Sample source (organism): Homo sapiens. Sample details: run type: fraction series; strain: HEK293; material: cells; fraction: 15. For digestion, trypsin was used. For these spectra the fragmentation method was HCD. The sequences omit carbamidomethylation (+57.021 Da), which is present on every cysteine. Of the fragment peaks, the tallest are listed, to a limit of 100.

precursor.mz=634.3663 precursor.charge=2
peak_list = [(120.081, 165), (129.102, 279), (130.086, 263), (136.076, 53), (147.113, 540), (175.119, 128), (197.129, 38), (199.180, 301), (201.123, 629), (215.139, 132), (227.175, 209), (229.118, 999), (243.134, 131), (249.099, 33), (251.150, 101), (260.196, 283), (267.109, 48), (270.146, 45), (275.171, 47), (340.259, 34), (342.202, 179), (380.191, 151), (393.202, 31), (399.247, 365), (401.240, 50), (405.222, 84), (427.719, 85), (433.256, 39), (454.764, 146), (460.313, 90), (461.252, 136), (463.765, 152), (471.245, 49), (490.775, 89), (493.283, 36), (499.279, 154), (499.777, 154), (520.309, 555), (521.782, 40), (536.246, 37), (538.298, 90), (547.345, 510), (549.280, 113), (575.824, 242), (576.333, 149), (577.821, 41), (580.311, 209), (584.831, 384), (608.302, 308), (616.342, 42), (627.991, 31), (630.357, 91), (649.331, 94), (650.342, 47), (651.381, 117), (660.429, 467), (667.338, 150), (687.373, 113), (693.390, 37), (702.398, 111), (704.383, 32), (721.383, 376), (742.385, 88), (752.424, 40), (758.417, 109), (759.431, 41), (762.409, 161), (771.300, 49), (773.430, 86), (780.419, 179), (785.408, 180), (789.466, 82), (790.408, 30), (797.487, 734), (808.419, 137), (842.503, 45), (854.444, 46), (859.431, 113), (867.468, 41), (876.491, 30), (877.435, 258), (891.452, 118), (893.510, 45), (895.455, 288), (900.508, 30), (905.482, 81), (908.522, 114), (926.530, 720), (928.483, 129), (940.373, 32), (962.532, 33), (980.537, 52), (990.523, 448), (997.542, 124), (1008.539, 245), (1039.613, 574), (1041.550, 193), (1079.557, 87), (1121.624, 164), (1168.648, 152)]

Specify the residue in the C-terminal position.
K, lysine.

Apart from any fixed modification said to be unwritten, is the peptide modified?
Yes, report deamidation on Q2.

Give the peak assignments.
129.102 y1-H2O
130.086 y1-NH3
147.113 y1
199.180 internal-LI-CO
201.123 a2
215.139 internal-Q(deam)I-CO
227.175 internal-LI
229.118 b2
243.134 internal-Q(deam)I
249.099 internal-EH-H2O
251.150 internal-HI
260.196 y2
267.109 internal-EH
342.202 b3
380.191 internal-IEH
399.247 y7^2
401.240 internal-ISSL
454.764 y8-H2O^2
460.313 y4
463.765 y8^2
471.245 b4
520.309 y9^2
547.345 y5
575.824 y10-H2O^2
580.311 a5
584.831 y10^2
608.302 b5
660.429 y6
693.390 a6
721.383 b6
780.419 a7
790.408 b7-H2O
797.487 y7
808.419 b7
877.435 b8-H2O
895.455 b8
908.522 y8-H2O
926.530 y8
980.537 a9
990.523 b9-H2O
1008.539 b9
1039.613 y9
1121.624 b10
1168.648 y10

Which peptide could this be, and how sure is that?
VQ(deam)IEHISSLIK
Probability: 0.99
Alternative assignments: none found

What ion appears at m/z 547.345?
Peak at m/z 547.345, assigned y5: the last 5 residues (SSLIK), charge 1+.